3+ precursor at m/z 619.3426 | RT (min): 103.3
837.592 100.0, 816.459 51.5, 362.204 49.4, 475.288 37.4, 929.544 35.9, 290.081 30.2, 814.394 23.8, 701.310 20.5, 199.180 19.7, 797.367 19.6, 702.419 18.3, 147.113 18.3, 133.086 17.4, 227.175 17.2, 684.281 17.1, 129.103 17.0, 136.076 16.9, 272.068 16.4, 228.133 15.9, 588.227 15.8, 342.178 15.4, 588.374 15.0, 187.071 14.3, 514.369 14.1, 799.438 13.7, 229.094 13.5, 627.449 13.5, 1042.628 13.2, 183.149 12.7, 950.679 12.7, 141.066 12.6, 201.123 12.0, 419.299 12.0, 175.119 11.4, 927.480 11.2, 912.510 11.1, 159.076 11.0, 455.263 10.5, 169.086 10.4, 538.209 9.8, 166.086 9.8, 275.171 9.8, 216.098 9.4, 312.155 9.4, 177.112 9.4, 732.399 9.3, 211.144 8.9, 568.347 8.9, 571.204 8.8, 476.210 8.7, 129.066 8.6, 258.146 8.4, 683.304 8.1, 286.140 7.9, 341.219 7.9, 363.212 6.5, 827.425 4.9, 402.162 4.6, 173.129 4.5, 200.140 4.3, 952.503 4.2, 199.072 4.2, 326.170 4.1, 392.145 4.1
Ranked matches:
1) ADNSAEILLLNNIISQK	99%
Modifications: none | Chemical formula: C80H138N22O28 | Matched intensity: 59% | Bond coverage: 12 of 16 | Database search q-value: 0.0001 | Protein: Coiled-coil protein (GL50803_0015591, A0A644F565) | Taxon: Giardia intestinalis | Precursor neutral mass: 1855.006 Da | Residues whose order the peaks leave open: A1-D2, N3-E6
Fragment matches:
- 129.10: y1-H2O
- 147.11: y1
- 159.08: a2
- 173.13: int(IS-CO)
- 187.07: b2
- 199.18: int(IL-CO)
- 200.14: int(LN-CO)
- 201.12: int(IS)
- 216.10: int(SQ)
- 227.18: int(IL)
- 228.13: int(LN)
- 229.09: int(NN)
- 258.15: y2-NH3
- 275.17: y2
- 341.22: int(LLN)
- 342.18: int(LNN)
- 362.20: y3
- 402.16: int(NSAE)
- 455.26: int(LLNN)
- 475.29: y4
- 571.20: b6-NH3
- 588.23: b6
- 588.37: y5
- 683.30: b7-H2O
- 684.28: b7-NH3
- 701.31: b7
- 702.42: y6
- 797.37: b8-NH3
- 799.44: y7-NH3
- 814.39: b8
- 816.46: y7
- 912.51: y8-NH3
- 927.48: b9
- 929.54: y8
- 1042.63: y9

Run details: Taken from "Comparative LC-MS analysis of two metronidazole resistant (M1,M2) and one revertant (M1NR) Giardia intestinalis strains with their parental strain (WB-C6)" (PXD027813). The sample analysed here came from Giardia lamblia ATCC 50803. Conditions of this sample: material: trophozoite cells; medium: TYI-S-33; strain: WB-C6; genotype: parental, metronidazole sensitive. Digestion of the proteins employed trypsin. Peptides were fragmented with HCD and the spectra were recorded on Q Exactive Plus.